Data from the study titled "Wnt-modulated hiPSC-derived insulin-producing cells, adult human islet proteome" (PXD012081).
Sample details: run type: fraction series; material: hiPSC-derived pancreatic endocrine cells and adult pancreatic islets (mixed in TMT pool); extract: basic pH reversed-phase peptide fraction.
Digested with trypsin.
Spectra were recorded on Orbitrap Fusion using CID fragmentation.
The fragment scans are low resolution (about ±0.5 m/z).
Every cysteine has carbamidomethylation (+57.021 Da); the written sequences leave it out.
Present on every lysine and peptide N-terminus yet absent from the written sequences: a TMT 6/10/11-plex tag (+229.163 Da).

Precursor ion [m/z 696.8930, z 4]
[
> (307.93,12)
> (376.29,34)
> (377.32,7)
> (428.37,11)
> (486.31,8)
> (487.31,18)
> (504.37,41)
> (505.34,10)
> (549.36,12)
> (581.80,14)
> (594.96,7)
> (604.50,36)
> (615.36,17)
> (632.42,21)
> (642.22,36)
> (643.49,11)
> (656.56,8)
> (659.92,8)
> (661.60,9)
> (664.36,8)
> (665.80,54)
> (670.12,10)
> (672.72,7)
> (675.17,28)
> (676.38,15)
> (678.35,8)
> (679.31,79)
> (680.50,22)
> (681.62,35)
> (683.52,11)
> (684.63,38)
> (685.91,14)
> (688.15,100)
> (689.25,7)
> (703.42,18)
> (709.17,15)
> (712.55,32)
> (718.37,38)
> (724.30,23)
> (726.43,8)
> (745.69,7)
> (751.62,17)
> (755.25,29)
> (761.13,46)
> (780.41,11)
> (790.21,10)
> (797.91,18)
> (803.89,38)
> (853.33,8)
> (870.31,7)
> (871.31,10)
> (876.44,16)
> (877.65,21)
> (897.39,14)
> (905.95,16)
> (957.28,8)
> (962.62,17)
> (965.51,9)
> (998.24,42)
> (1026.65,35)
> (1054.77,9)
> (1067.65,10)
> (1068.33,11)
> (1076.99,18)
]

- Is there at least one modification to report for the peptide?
  Modifications to report: none.

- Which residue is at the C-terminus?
  K (lysine).

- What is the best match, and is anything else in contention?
  RLVQENQWLREELAGTQQK
Estimated confidence: secure, 99%

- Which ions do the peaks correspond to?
  376.29 y1
504.37 y2
632.42 y3
751.62 y11++
965.51 y14++
726.43 b4
428.37 b5++
549.36 b7++
905.95 b12++
604.50 b12+++
962.62 b13++
998.24 b14++
665.80 b14+++
1026.65 b15++
1076.99 b16++
761.13 b17+++
803.89 b18+++
486.31 y2-H2O
487.31 y2-NH3
615.36 y3-NH3
1068.33 b16-H2O++
642.22 b13+++ or b8++
377.32 y1 iso1
505.34 y2 iso1

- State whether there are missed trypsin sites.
  It contains 2, located after R1 and R10.

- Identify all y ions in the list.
  y1, y2, y3, y11 and y14.